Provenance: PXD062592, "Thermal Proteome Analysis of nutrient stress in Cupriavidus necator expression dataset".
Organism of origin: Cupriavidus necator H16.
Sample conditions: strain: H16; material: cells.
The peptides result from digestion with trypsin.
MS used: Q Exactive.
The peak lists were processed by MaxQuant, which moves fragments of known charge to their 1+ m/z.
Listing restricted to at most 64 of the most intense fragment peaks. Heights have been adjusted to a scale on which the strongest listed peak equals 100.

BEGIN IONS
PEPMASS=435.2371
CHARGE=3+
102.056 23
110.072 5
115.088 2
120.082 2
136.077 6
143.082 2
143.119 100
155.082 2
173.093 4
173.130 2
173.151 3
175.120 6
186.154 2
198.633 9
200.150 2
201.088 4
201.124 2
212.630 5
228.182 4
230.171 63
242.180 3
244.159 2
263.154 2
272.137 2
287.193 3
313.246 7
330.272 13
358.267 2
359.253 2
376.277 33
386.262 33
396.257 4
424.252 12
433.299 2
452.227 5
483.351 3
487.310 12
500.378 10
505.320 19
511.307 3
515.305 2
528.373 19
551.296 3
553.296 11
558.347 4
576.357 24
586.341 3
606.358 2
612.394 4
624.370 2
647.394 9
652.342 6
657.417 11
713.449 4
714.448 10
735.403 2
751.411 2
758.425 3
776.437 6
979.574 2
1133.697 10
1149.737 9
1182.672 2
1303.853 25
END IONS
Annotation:
y1	175.120
y3	452.227
y4	551.296
y5	652.342
y6	751.411
b1	287.193
b2	424.252
b2^2	212.630
b3	553.296
y2-NH3	272.137
b5-H2O	735.403
a2	396.257
imm E	102.056
imm H	110.072
imm Y	136.077
tag ion	230.171
Candidate: [TMT6plex]-GHEVTVYNR, 90%
PTMs: a TMT 6/10/11-plex tag on the N-terminus
Chemical formula: C54[13C]4H91N16[15N]O17
Mass error: +0.9 ppm
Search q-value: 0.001
Protein: 3-Hydroxyisobutyrate dehydrogenase (H16_B1657, Q0K0N2)
Location: 23-31
Observed mass: 1302.689 Da